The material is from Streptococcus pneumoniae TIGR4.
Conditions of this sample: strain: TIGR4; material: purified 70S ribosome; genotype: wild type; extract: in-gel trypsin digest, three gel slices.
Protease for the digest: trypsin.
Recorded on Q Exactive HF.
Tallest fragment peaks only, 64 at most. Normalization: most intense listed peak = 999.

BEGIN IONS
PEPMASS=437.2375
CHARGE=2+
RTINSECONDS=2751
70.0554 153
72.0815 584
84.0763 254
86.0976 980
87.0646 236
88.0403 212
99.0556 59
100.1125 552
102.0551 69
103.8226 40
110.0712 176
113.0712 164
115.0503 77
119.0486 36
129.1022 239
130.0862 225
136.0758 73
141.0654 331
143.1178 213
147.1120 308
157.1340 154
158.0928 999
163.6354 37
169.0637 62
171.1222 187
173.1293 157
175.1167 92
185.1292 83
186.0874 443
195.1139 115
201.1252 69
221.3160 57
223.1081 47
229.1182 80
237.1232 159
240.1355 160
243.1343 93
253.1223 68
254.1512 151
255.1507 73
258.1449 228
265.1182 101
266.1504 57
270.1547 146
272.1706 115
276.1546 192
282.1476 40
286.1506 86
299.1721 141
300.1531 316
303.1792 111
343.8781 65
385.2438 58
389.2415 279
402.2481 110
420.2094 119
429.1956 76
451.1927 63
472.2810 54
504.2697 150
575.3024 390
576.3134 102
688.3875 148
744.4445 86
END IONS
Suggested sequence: NALADLEK [confident]
Formula: C37H64N10O14; Calculated monoisotopic mass: 872.4603 Da; Precursor error: +0.1 ppm; Share of listed intensity explained: 48%; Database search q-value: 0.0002; From protein: Septation ring formation regulator EzrA (ezrA, Q97RK0); Location: 130-137; Organism: Streptococcus pneumoniae; Order taken from the database: N1-A2
Fragment assignments:
mz,ion
86.0976,immonium L/I
88.0403,immonium D
102.0551,immonium E
129.1022,y1-H2O
130.0862,y1-NH3
147.1120,y1
158.0928,a2
169.0637,b2-NH3
186.0874,b2
258.1449,y2-H2O
276.1546,y2
282.1476,b3-NH3
299.1721,b3
300.1531,int LAD
389.2415,y3
429.1956,int ADLE
504.2697,y4
575.3024,y5
688.3875,y6